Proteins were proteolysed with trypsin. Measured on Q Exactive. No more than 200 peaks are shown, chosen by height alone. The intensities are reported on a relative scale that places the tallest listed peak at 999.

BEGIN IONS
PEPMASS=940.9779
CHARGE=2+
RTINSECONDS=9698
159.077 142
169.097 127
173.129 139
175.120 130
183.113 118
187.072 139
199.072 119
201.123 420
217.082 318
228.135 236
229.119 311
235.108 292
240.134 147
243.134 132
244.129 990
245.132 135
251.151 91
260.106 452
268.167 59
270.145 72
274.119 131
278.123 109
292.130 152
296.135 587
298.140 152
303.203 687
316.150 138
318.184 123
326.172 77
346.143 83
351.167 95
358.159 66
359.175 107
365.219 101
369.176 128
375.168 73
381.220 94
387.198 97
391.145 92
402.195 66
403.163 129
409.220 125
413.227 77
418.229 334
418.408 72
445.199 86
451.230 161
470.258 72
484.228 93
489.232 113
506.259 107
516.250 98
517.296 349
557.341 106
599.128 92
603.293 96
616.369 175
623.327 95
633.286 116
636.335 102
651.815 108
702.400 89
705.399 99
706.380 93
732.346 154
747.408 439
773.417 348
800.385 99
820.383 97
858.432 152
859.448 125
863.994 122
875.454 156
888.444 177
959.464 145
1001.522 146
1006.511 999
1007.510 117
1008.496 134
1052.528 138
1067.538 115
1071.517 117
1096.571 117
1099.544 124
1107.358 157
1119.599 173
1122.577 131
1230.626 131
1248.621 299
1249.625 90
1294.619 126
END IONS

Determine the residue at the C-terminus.
Lysine [K].

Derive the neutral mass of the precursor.
A neutral mass of 1879.941 Da follows from (m/z − 1.00728) × 2.

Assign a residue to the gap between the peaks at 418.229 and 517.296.
The gap is 99.067, which matches valine (V), residue mass 99.068.

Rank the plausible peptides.
LGFSEVELMQMVVDGVK
ID confidence: very high, 99%

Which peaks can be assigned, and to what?
303.203: y3
418.229: y4
517.296: y5
616.369: y6
747.408: y7
1119.599: y10
1248.621: y11
318.184: b3
875.454: b8
1006.511: b9
858.432: y8-NH3
1230.626: y11-H2O
387.198: b4-H2O
516.250: b5-H2O
274.119: GFS-H2O internal
292.130: GFS internal
298.140: SEV-H2O internal
316.150: SEV internal
358.159: EVE internal
359.175: QMV internal
391.145: MQM internal
1007.510: b9 M+1
1249.625: y11 M+1

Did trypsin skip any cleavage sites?
Missed cleavages: none.

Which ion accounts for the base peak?
That peak, m/z 1006.511, is b9: the first 9 residues (LGFSEVELM), charge 1+.

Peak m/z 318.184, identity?
The peak at m/z 318.184 is the ion b3, which here means the first 3 residues (LGF), charge 1+.